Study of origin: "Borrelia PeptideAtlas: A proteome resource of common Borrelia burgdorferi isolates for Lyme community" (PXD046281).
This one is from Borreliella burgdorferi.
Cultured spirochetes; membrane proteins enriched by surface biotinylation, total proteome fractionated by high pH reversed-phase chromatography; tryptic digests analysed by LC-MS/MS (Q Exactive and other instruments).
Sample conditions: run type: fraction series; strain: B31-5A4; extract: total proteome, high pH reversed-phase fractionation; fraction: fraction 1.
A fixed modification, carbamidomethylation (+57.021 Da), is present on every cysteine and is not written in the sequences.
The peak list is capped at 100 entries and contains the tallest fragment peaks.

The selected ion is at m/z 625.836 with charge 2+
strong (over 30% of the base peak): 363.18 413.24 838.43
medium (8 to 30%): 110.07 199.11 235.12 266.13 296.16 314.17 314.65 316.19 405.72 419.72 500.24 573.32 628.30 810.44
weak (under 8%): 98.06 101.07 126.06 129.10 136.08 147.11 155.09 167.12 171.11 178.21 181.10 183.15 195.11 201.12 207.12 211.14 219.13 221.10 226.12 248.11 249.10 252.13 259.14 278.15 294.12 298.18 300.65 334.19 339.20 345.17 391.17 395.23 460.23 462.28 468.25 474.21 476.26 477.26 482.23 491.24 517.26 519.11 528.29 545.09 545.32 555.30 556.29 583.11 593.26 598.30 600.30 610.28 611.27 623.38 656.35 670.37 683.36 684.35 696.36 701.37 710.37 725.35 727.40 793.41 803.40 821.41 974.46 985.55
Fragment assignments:
413.24  b3
363.18  y6 2+
838.43  y7
419.72  y7 2+
395.23  b3-H2O
129.10  y1-H2O
725.35  y6
476.26  y8 2+
821.41  y7-NH3
101.07  imm. Q
171.11  b1
136.08  imm. Y
147.11  y1
Candidate: [+42.0106]-KELIYAEQSK
Posterior probability: 0.95
Runners-up: -
Chemical formula: C56H91N13O19; Observed mass: 1249.657 Da; Stretches of unproven order: Y5-S9